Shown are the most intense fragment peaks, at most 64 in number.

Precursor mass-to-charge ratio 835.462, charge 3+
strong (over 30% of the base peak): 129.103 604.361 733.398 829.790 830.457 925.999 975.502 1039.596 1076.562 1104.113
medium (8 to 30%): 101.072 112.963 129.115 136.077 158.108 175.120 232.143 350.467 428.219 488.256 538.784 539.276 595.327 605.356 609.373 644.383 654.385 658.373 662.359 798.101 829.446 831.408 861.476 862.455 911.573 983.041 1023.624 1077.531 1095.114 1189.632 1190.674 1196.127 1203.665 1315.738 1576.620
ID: LGQELIKQIYELTNQEPFKGR
Reliability: near certain
PTMs: none | Molecular formula: C113H182N30O34 | Monoisotopic mass: 2503.3435 Da | Explained intensity: 58% | Backbone bonds with an ion: 12 of 20 | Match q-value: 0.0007 | From protein: Maltodextrin phosphorylase (SAMN02745219_00188, A0A1M6AL29)
Peak assignments: 101.07: imm(Q); 129.12: imm(R); 136.08: imm(Y); 175.12: y1; 232.14: y2; 428.22: b4; 488.26: y8++; 538.78: y9++; 595.33: y10++; 604.36: y5; 654.39: b6; 658.37: b11++; 733.40: y6; 829.45: precursor-H2O+++; 829.79: precursor-NH3+++; 861.48: y7; 926.00: y15++; 975.50: y8; 1023.62: b9; 1076.56: y9; 1189.63: y10; 1196.13: y20++; 1315.74: b11

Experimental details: Source organism: Desulfofundulus sp. TPOSR. Sample details: strain: TPOSR (DSM 110707); genome: GCF_011393055.1; material: cells; treatment: methanol (20 mM) as electron donor; time: mid-exponential phase. The digestion used trypsin. Spectra were acquired by HCD fragmentation; the instrument was Orbitrap Exploris 480.